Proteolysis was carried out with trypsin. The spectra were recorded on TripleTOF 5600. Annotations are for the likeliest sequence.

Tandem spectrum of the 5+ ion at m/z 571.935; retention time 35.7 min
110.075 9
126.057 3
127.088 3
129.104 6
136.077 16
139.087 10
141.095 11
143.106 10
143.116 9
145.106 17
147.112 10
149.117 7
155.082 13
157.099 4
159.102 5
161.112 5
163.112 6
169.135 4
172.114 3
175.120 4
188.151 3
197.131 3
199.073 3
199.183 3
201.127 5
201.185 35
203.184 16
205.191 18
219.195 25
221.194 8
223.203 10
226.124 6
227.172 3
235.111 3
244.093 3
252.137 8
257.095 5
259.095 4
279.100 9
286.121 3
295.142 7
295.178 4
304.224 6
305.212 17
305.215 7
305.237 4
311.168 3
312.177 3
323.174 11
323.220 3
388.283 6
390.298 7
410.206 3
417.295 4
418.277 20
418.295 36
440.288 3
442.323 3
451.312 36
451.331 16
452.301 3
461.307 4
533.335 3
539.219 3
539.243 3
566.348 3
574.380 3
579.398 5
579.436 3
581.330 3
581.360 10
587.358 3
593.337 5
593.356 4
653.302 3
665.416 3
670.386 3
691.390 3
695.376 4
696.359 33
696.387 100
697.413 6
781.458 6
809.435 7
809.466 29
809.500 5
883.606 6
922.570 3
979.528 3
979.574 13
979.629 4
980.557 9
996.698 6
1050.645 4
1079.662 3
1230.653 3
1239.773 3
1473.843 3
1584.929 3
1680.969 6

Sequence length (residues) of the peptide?
It contains 18 residues.

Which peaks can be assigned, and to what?
451.31 = y1 +K[iTRAQ8plex], 883.61 = y2 +K[iTRAQ8plex], 996.70 = y3 +L, 1239.77 = y5 +NE, 1680.97 = y10, 593.36 = y11+++ +P, 418.30 = b1 +[iTRAQ8plex]-L, 581.36 = b2 +Y, 696.39 = b3 +D, 809.47 = b4 +I, 922.57 = b5 +L, 979.57 = b6 +G, 390.30 = a1, 539.24 = int(PPGASE), 136.08 = Y immonium, 305.21 = whole tag

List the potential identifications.
[iTRAQ8plex]-LYDILGVPPGASENELK[iTRAQ8plex]K[iTRAQ8plex]
Posterior probability: 99%

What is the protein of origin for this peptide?
DnaJ heat shock protein family (Hsp40) member A2 (DNAJA2, A0ABI7W5Z4), residues 9 to 26.